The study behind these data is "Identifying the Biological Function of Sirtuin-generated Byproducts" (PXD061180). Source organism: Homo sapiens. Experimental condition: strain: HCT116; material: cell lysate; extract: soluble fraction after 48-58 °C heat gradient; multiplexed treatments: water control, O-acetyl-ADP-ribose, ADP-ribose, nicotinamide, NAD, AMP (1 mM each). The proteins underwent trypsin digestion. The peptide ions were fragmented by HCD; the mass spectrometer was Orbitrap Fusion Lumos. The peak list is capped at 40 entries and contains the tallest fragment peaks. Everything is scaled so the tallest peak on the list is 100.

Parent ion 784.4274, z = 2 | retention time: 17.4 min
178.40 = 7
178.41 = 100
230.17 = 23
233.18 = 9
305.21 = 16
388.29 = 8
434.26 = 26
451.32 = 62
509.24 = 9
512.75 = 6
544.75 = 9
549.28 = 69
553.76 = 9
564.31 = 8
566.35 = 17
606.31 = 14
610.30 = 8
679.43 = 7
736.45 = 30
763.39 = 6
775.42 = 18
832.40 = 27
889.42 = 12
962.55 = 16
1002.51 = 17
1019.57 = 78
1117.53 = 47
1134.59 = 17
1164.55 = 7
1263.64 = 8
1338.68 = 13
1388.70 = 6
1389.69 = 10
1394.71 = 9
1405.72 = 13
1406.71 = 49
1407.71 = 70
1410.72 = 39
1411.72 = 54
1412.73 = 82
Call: [TMTpro]-EDGPEGLDK[TMTpro] [99%]
Mods: a TMTpro tag on the N-terminus and a TMTpro tag on K9 | Elemental formula: C55[13C]14H112N12[15N]4O24 | Monoisotopic mass: 1566.8386 Da | Mass error: +1.0 ppm | Share of listed intensity explained: 46% | Backbone bonds with an ion: 7 of 8 | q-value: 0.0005 | Source protein: Transcriptional enhancer factor TEF-5 (TEAD3, Q99594) | Taxon: Homo sapiens | Neutral mass: 1566.840 Da | Stretches of unproven order: P4-E5
Marked peaks: 1019.57 (y7), 549.28 (b2), 451.32 (y1), 1117.53 (b8), 736.45 (y4), 832.40 (b5), 434.26 (b1), 775.42 (prec-H2O²⁺), 1134.59 (y8), 566.35 (y2), 1002.51 (b7), 962.55 (y6), 305.21 (whole tag), 606.31 (b3), 889.42 (b6), 679.43 (y3)